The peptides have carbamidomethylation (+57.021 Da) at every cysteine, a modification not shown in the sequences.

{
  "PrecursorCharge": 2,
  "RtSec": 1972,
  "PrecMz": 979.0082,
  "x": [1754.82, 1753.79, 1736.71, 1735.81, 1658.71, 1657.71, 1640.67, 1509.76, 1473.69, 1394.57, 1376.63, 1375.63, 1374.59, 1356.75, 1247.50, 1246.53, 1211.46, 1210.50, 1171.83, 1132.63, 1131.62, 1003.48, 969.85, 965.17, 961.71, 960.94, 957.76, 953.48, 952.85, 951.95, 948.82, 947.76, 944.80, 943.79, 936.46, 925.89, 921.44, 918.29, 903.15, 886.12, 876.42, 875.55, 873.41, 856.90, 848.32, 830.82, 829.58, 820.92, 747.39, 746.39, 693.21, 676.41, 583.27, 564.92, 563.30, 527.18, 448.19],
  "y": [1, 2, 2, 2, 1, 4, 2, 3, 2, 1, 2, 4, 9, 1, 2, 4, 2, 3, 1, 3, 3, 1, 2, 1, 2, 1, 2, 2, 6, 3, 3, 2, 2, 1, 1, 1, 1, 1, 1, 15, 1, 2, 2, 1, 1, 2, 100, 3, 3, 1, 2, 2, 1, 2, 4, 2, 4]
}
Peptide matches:
#1 VSIPSVQDQQQALDMIGK (confidence 0.99)
Formula: C83H141N23O29S | Precursor error: +1.6 ppm | Share of listed intensity explained: 70% | Bonds covered: 9 of 17 | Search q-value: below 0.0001 | Order taken from the database: V1-S2, P4-V6, M15-K18
Interpreted peaks: y4+ at 448.19 | y5+ at 563.30 | y6+ at 676.41 | y7+ at 747.39 | y10+ at 1131.62 | y11+ at 1246.53 | y12+ at 1374.59 | y15+ at 1657.71 | y15++ at 829.58 | y16++ at 886.12 | b11+ at 1210.50 | b14+ at 1509.76 | y10+ 13C at 1132.63 | b11+ 13C at 1211.46 | y11+ 13C at 1247.50 | y12+ 13C at 1375.63 | y15+ 13C at 1658.71

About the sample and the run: The sample material stems from Eubacterium limosum. Recorded for this sample: strain: ATCC 8486; genome: CP019962.1; material: cells; treatment: gamma-butyrobetaine as growth substrate; dose: 50 mM; medium: defined anaerobic low salt medium. The proteins were cleaved with trypsin. Acquired on Orbitrap Fusion. The fragment scans are low resolution (about ±0.5 m/z).